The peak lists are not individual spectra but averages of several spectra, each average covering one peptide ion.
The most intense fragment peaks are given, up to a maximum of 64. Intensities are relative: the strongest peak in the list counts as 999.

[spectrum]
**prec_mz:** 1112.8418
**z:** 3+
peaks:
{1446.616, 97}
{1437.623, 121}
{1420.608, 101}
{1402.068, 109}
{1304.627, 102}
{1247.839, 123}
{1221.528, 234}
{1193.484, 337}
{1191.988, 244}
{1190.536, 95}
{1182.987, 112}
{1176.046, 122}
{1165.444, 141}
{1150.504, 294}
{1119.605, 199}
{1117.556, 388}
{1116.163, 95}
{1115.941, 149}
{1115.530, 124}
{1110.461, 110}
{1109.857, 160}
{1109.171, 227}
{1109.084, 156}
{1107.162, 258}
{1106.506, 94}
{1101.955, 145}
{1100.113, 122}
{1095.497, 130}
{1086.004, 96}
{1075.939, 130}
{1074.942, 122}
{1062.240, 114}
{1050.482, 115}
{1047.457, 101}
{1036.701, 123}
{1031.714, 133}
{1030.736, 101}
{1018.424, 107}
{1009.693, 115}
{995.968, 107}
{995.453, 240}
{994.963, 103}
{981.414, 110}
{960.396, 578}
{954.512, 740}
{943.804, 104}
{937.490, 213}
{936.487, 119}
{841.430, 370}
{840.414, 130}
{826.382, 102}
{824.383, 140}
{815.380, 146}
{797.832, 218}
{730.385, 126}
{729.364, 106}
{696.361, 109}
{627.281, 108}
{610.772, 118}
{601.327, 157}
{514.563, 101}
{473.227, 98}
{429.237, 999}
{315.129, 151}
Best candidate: IQDGSLNLIYADNPDLC(cam)TNAGDSC(cam)QTAPQGK, 0.90
Mods: carbamidomethylation on C17 and carbamidomethylation on C24
Formula: C137H218N40O53S2
Bond coverage: 9 of 30
Stretches of unproven order: I1-L8, D12-N13, P14-L16, C17-C24, T26-A27, P28-K31
Matched peaks:
429.237  y4
601.327  y6
729.364  y7
797.832  y15(2+)
960.396  y18(2+)
1074.942  y20(2+)
1110.461  y21(2+)
1191.988  y22(2+)
841.430  b8
954.512  b9
1117.556  b10
1101.955  y21-NH3(2+)
1182.987  y22-H2O(2+)
824.383  b8-NH3
936.487  b9-H2O
937.490  b9-NH3
1107.162  p-NH3(3+)

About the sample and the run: The specimen is from Zea mays. Fragmented using CID.